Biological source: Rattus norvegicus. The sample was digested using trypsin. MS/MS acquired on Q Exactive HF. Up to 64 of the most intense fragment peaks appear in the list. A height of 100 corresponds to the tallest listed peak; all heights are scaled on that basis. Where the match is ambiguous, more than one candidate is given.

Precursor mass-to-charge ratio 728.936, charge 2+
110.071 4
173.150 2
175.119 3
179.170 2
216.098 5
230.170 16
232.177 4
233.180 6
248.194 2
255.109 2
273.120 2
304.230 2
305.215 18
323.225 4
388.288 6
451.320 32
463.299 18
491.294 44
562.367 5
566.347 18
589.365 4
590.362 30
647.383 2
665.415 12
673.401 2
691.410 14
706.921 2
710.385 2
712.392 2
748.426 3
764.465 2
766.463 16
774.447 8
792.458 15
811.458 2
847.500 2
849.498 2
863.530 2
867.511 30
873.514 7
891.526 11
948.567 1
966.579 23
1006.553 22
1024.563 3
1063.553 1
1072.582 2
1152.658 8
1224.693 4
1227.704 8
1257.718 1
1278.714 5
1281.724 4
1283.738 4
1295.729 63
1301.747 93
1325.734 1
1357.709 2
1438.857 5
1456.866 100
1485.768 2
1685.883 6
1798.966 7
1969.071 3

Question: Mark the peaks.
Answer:
451.320 y1
566.347 y2
665.415 y3
766.463 y4
867.511 y5
966.579 y6
491.294 b1
590.362 b2
691.410 b3
792.458 b4
891.526 b5
1006.553 b6
849.498 y5-18
948.567 y6-18
673.401 b3-18
774.447 b4-18
873.514 b5-18
463.299 a1
562.367 a2
764.465 a4
863.530 a5
1456.866 precursor
305.215 tag ion

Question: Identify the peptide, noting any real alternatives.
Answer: (+304.21)-WVTTVDK(+304.21)
Assignment confidence: very strong
Runners-up: n/a

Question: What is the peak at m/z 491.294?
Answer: m/z 491.294 is due to b1, that is, the first residue (W), charge 1+.